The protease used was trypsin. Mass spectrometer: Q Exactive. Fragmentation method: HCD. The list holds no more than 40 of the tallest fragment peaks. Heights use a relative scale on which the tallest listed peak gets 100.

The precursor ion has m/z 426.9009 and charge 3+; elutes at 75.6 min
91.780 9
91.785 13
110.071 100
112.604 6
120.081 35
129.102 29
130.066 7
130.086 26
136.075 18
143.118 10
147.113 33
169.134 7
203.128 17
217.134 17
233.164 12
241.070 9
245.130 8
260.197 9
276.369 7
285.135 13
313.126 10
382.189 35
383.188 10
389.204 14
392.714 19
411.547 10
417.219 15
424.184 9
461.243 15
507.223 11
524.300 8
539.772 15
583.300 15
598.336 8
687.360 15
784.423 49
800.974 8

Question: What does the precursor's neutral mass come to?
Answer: 1277.681 Da, from (m/z − 1.00728) × 3.

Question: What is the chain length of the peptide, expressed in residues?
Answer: Number of residues: 10.

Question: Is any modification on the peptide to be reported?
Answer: No modifications to list.

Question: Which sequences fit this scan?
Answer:
1) IPFHPYYTIK (99%)

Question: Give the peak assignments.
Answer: [(110.07, "imm H"), (120.08, "imm F"), (129.10, "y(1)-H2O"), (130.09, "y(1)-NH3"), (136.08, "imm Y"), (147.11, "y(1)"), (217.13, "int(PF-CO)"), (245.13, "int(PF)"), (260.20, "y(2)"), (285.14, "int(FH)"), (389.20, "y(9)+++"), (392.71, "y(6)++"), (424.18, "int(PYY)"), (461.24, "y(7)++"), (524.30, "y(4)"), (583.30, "y(9)++"), (687.36, "y(5)"), (784.42, "y(6)")]